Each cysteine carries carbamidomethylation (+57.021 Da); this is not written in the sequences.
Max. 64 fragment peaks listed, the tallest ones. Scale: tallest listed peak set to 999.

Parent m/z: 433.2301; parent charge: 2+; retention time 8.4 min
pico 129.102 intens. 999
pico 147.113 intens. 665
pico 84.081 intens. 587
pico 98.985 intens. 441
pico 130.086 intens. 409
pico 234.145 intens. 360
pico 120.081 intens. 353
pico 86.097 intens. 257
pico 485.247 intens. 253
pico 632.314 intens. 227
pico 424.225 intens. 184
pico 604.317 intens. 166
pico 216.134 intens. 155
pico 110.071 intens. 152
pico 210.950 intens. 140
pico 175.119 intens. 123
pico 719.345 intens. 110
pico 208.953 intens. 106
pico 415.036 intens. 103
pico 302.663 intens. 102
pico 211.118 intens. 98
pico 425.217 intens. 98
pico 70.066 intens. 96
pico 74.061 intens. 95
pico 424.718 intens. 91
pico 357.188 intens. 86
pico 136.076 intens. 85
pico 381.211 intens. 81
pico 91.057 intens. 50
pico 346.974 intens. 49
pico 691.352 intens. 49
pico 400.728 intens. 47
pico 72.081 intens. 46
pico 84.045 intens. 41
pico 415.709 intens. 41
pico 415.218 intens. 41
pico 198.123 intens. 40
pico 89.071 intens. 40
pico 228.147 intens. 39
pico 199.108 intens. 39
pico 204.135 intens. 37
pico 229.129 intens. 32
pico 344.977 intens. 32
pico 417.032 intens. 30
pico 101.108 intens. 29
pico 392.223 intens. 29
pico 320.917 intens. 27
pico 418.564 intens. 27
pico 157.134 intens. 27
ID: AREQFSK
Match probability: 0.99
Modified residues: none
Elemental formula: C37H60N12O12
Calculated mass: 864.4454 Da
Precursor mass error: +0.3 ppm
Intensity explained: 69%
Backbone bonds with an ion: 5 of 6
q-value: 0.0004
Order not shown by the fragments: A1-R2
Fragment annotation: {"84.045": "imm(E-H2O)", "84.081": "imm(K-NH3)", "101.108": "imm(K)", "120.081": "imm(F)", "129.102": "y1-H2O", "130.086": "y1-NH3", "147.113": "y1", "211.118": "b2-NH3", "216.134": "y2-H2O", "228.147": "b2", "234.145": "y2", "357.188": "b3", "381.211": "y3", "424.225": "p-H2O++", "424.718": "p-NH3++", "425.217": "p-NH3++ M+1", "485.247": "b4", "604.317": "a5", "632.314": "b5", "691.352": "a6", "719.345": "b6"}

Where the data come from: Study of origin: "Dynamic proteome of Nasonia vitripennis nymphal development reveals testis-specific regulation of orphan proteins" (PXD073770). The specimen is from Nasonia vitripennis. Protein digestion was performed with trypsin. Spectrometer: Q Exactive HF.